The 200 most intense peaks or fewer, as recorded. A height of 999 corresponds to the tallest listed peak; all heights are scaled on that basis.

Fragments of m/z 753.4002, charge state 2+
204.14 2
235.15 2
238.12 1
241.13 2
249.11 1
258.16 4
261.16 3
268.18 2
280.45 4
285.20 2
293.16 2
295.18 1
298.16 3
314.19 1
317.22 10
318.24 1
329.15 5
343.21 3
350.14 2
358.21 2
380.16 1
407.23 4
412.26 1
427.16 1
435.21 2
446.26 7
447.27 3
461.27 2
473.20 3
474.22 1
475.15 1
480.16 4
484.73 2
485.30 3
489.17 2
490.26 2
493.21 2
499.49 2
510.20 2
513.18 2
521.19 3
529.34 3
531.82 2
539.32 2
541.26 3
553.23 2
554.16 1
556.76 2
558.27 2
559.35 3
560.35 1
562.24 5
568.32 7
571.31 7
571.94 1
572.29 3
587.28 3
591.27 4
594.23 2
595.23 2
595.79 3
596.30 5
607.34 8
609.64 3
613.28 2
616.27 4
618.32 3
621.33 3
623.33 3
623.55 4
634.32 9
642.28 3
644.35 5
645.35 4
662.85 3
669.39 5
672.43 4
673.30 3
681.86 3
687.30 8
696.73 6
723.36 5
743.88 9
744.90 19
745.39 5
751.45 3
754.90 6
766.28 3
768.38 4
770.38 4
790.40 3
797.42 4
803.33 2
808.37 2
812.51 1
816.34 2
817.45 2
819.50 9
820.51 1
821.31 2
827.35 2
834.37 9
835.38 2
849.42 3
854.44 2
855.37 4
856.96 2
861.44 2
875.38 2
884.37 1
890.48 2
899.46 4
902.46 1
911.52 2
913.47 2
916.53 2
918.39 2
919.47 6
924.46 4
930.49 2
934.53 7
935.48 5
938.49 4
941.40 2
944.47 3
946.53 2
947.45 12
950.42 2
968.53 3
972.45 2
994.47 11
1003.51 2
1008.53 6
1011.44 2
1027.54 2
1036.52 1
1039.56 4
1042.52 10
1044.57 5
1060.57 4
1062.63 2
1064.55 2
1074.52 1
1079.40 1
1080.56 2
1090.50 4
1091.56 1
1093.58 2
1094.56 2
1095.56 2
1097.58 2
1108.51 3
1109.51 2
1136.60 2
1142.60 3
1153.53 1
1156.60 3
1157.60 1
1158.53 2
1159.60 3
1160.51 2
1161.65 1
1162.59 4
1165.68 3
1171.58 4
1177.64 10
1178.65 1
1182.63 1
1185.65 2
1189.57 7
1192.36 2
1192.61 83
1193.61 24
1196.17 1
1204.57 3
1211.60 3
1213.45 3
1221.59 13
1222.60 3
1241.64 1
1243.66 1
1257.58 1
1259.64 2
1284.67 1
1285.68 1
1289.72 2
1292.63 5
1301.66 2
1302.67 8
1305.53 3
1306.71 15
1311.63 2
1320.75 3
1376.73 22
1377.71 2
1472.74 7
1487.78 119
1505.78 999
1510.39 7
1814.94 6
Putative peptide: EAQDKDFLIEIGK
Chance of being right: 90%
Modified residues: none
Elemental formula: C67H108N16O23
Calculated mass: 1504.7773 Da
Matched intensity: 62%
Bonds covered: 10 of 12
Protein: Pyruvate dehydrogenase E1 component subunit beta (AM587_10011938, W2HYE5)
Species: Phytophthora nicotianae
Order not shown by the fragments: A2-Q3, G12-K13
Fragment ions: 317.22 is y3, 446.26 is y4, 559.35 is y5, 672.43 is y6, 819.50 is y7, 934.53 is y8, 1062.63 is y9, 531.82 is y9++, 1177.64 is y10, 1376.73 is y12, 329.15 is b3, 687.30 is b6, 834.37 is b7, 947.45 is b8, 1189.57 is b10, 1302.67 is b11, 916.53 is y8-H2O, 644.35 is y11-H2O++, 816.34 is b7-H2O, 1042.52 is b9-H2O, 1171.58 is b10-H2O, 744.90 is precursor-NH3++, 1505.78 is precursor, 447.27 is y4 isotope, 745.39 is precursor-NH3++ isotope, 820.51 is y7 isotope, 835.38 is b7 isotope, 1178.65 is y10 isotope

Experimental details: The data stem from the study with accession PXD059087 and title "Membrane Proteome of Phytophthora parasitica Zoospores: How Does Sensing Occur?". Sample species: Phytophthora nicotianae. Sample details: material: zoospore flagella membrane fraction; time: zoospore stage; medium: V8 liquid medium, then 2% water agar for 7 days, zoospores released in water; extract: membrane-enriched (Mem-PER), SDS-PAGE gel band in-gel tryptic digest. Enzyme used for proteolysis: trypsin. Measurements were performed with timsTOF Pro as the instrument.